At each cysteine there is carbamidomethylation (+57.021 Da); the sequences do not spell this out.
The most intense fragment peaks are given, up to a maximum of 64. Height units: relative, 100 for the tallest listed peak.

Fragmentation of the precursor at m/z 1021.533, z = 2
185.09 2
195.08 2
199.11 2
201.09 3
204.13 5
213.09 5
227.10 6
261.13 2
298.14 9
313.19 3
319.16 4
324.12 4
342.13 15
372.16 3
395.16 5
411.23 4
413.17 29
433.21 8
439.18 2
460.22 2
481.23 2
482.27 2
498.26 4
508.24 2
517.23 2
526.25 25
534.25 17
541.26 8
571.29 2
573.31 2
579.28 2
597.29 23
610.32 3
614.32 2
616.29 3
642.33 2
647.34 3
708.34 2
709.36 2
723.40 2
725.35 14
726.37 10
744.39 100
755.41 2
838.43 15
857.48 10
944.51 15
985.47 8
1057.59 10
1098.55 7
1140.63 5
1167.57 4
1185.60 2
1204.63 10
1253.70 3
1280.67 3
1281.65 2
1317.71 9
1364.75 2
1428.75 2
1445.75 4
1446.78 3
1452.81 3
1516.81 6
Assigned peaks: a2 at 185.09; b2-H2O at 195.08; internal-PE-CO at 199.11; internal-EA at 201.09; y2 at 204.13; b2 at 213.09; internal-PE at 227.10; internal-LM(ox) at 261.13; internal-PEA at 298.14; internal-LAQ at 313.19; y3 at 319.16; b3-H2O at 324.12; b3 at 342.13; b4-H2O at 395.16; internal-PEAL at 411.23; b4 at 413.17; y4 at 433.21; internal-AQLM(ox) at 460.22; a5 at 498.26; b5-H2O at 508.24; y5-NH3 at 517.23; b5 at 526.25; y5 at 534.25; internal-PLTND at 541.26; b6-H2O at 579.28; b6 at 597.29; internal-PEALAQ at 610.32; y6 at 647.34; b7 at 725.35; y7 at 744.39; b8 at 838.43; y8 at 857.48; y9 at 944.51; b9 at 985.47; y10 at 1057.59; b10 at 1098.55; y11-CH4SO at 1140.63; b11-H2O at 1167.57; y11 at 1204.63; b12-H2O at 1280.67; b12-NH3 at 1281.65; y12 at 1317.71; y13-NH3 at 1428.75; y14-CH4SO at 1452.81; y14 at 1516.81
Call: DPEALAQLM(ox)LSIPLTNDGK
Probability: 99%
Lower-ranked matches: none
Modifications: oxidation on M9
Molecular formula: C88H148N22O31S
Calculated monoisotopic mass: 2041.0402 Da
Matched intensity: 89%
Bonds covered: 16 of 18
Source protein: DCC-interacting protein 13-beta (APPL2, Q8NEU8)
Protein positions: 621-639
Taxon: Homo sapiens

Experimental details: Source organism: Homo sapiens. The protein sample was treated with trypsin for digestion. MS2 fragmentation method: HCD.